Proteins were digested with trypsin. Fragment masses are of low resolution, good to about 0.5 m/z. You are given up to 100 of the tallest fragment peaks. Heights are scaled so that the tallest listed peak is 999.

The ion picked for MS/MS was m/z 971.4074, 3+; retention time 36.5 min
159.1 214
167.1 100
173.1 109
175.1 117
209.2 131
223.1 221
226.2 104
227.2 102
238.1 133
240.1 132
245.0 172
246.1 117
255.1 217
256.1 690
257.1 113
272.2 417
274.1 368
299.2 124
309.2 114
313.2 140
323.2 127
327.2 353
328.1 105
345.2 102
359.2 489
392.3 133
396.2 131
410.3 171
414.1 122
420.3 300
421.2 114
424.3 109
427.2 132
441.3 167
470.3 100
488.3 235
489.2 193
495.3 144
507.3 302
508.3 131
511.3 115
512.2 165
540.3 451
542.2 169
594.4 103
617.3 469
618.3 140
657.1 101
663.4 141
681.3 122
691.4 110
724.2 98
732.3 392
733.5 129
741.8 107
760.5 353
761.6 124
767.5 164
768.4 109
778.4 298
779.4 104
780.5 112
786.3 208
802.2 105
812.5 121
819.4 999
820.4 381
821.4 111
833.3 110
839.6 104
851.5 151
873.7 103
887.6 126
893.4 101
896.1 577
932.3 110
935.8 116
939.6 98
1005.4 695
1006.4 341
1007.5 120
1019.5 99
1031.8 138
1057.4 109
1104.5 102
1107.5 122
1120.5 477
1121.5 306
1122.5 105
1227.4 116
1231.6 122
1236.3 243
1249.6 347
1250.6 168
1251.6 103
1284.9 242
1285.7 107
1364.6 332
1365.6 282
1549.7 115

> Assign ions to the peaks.
175.1 (y1); 272.2 (y2); 359.2 (y3); 488.3 (y4); 617.3 (y5); 309.2 (y5++); 732.3 (y6); 819.4 (y7); 410.3 (y7++); 1005.4 (y8); 1120.5 (y9); 1249.6 (y10); 1364.6 (y11); 1549.7 (y13); 896.1 (y16++); 939.6 (y17++); 1031.8 (y19++); 1236.3 (y23++); 1284.9 (y24++); 173.1 (b2); 274.1 (b3); 345.2 (b4); 851.5 (b9); 255.1 (y2-NH3); 470.3 (y4-H2O); 1231.6 (y10-H2O); 256.1 (b3-H2O); 327.2 (b4-H2O); 424.3 (b5-H2O); 1104.5 (b12-H2O); 511.3 (a6); 159.1 (immonium W); 733.5 (y6 isotope); 820.4 (y7 isotope); 1006.4 (y8 isotope); 1121.5 (y9 isotope); 1250.6 (y10 isotope); 1365.6 (y11 isotope)

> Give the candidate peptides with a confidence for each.
DGTAPPPQSPSSPGSGQDEDWSDEESPR (prob. 99%)

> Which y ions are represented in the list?
y1, y2, y3, y4, y5, y6, y7, y8, y9, y10, y11, y13, y16, y17, y19, y23 and y24.